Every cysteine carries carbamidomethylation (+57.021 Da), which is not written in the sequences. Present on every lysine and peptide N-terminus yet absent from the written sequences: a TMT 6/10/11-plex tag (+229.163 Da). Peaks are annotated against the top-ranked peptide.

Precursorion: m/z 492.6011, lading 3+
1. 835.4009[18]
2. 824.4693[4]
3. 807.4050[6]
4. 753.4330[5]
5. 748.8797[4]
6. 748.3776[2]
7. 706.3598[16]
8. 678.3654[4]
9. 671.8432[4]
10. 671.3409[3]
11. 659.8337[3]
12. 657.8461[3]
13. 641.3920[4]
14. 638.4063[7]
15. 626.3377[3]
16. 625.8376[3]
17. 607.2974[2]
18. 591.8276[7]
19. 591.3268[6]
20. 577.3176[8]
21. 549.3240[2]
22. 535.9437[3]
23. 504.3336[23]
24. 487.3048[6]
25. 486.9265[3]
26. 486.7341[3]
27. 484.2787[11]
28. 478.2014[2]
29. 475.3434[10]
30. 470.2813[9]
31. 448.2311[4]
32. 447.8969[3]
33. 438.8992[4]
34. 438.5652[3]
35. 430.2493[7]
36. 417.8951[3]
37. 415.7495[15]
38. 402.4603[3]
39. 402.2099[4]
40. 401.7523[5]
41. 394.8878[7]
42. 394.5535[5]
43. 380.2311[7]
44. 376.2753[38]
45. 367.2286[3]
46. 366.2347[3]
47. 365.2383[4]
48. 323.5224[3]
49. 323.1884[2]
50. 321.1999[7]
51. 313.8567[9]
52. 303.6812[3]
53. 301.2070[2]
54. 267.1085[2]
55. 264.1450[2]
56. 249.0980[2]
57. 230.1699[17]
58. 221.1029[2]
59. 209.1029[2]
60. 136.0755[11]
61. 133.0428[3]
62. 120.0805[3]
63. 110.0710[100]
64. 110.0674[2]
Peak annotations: 376.28 y1 +K; 504.33 y2 +Q; 641.39 y3 +H; 321.20 y3^2; 301.21 b1 +A; 430.25 b2 +E; 577.32 b3 +F; 706.36 b4 +E; 835.40 b5 +Q[Deamidated]; 486.73 b6^2 +H; 487.30 y2-NH3; 549.32 a3; 678.37 a4; 807.41 a5; 486.93 parent-NH3^3; 267.11 internal Q[Deamidated]H; 110.07 H immonium; 120.08 F immonium; 230.17 cleaved tag
Rank 1: AEFEQ[Deamidated]HQK
Estimated probability: 0.99
Mods: deamidation on Q5
Calculated mass: 1474.7822 Da
Error: -0.5 ppm
Backbone bonds with an ion: 7 of 7
Order taken from the database: none

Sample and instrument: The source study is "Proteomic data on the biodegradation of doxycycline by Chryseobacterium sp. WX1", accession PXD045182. Sample: Chryseobacterium sp. P567. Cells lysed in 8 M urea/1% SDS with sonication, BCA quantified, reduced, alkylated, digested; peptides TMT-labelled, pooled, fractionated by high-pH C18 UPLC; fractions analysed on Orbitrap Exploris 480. Sample details: strain: WX1; material: cells; time: 24 h; medium: doxycycline degradation medium. The digestion used trypsin. The spectra come from Orbitrap Exploris 480, and fragmentation was by HCD.